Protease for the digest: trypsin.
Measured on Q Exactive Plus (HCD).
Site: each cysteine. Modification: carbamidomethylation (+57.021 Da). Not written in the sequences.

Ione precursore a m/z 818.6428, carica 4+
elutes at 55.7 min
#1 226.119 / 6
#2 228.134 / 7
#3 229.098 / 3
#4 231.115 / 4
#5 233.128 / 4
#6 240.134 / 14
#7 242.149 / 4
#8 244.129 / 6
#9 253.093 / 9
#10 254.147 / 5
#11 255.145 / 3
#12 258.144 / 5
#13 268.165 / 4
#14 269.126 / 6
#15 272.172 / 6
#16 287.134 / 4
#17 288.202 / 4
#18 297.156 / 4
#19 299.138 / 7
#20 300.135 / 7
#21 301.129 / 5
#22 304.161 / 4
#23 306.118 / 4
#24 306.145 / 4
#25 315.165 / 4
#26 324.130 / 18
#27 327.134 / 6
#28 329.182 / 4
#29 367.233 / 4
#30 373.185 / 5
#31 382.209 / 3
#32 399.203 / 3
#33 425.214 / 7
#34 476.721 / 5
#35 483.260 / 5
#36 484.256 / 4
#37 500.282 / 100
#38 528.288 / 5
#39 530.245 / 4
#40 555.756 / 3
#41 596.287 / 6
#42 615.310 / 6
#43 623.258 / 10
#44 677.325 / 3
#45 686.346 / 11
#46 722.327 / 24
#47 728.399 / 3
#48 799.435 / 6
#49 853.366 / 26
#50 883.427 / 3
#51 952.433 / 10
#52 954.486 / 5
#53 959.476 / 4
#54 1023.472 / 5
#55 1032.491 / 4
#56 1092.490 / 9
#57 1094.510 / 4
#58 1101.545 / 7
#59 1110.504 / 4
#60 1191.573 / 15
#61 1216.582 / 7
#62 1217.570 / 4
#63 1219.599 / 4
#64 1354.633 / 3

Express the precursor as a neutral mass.
From (m/z − 1.00728) × 4 we get 3270.542 Da.

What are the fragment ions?
ion	m/z
y2	304.161
y4	500.282
y5	615.310
y6	686.346
y7	799.435
y10	1101.545
y11	1216.582
y12²⁺	677.325
b3	324.130
b6	623.258
b7	722.327
b8	853.366
b9	952.433
b9²⁺	476.721
b10	1023.472
b11	1110.504
b11²⁺	555.756
y2-NH3	287.134
y4-NH3	483.260
b3-H2O	306.118
b11-H2O	1092.490
b12-H2O	1191.573
b12-H2O²⁺	596.287
int(SVG-H2O)	226.119
int(NI)	228.134
int(PM)	229.098
int(VM)	231.115
int(VAS-H2O)	240.134
int(GAL)	242.149
int(SVG)	244.129
int(HD)	253.093
int(VAS)	258.144
int(PMA)	300.135
int(YH)	301.129
int(SAF)	306.145
int(ASVG)	315.165
int(TNI)	329.182
int(PMAV)	399.203
int(PMAVM)	530.245

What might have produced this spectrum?
DAHPMAVMVASVGALSAFYHDSTNIADPVQ[Deamidated]R
Match confidence: confident

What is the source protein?
Citrate synthase (gltA, A0A9W6GSQ0, Methylocystis echinoides), residues 128 to 158.

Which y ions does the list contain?
y2, y4, y5, y6, y7, y10, y11 and y12.

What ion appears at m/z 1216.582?
Peak m/z 1216.582 -> y11: the last 11 residues (DSTNIADPVQR), charge 1+.